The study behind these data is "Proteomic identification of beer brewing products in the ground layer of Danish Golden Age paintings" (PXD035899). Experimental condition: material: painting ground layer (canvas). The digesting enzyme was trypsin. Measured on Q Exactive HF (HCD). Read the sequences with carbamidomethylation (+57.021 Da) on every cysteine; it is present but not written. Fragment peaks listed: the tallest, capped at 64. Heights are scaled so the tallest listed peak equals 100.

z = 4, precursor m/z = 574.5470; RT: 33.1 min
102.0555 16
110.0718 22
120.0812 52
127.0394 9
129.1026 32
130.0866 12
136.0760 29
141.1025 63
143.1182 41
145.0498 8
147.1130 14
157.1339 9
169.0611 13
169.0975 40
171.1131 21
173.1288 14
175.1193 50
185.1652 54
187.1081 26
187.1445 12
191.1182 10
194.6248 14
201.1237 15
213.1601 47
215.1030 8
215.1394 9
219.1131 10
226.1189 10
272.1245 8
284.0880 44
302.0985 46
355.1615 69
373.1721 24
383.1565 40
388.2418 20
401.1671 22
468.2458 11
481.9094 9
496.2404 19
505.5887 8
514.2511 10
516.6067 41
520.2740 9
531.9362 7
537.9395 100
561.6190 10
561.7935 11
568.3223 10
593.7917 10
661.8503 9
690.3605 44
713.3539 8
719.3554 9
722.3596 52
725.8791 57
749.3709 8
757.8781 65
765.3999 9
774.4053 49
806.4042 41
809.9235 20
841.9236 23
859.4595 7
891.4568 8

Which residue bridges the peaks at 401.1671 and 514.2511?
The difference is 113.0840, which corresponds to leucine or isoleucine (L/I), residue mass 113.0841.

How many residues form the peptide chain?
22 residues long.

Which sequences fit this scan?
EGDVIVAPAGSIM[Oxidation]HLANTDGRR (0.99)

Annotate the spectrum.
a1 (102.0555) | imm H (110.0718) | y3+++ (130.0866) | AP-CO internal (141.1025) | VA-CO internal (143.1182) | b2-H2O (169.0611) | AP internal (169.0975) | VA internal (171.1131) | SI-CO internal (173.1288) | y1 (175.1193) | VI-CO internal (185.1652) | DV-CO internal (187.1081) | y3++ (194.6248) | SI internal (201.1237) | VI internal (213.1601) | DV internal (215.1030) | PAG internal (226.1189) | GDV internal (272.1245) | b3-H2O (284.0880) | b3 (302.0985) | a4 (373.1721) | b4-H2O (383.1565) | y3 (388.2418) | b4 (401.1671) | y13+++ (481.9094) | b5-H2O (496.2404) | y14+++ (505.5887) | b5 (514.2511) | y9++ (520.2740) | y15+++ (537.9395) | y16+++ (561.6190) | y10-CH4SO++ (561.7935) | y10++ (593.7917) | y13-CH4SO++ (690.3605) | y13-H2O++ (713.3539) | y13++ (722.3596) | y14-CH4SO++ (725.8791) | y14-NH3++ (749.3709) | y14++ (757.8781) | y15-CH4SO++ (774.4053) | y15++ (806.4042) | y16-CH4SO++ (809.9235) | y16++ (841.9236) | y17-CH4SO++ (859.4595) | y17++ (891.4568)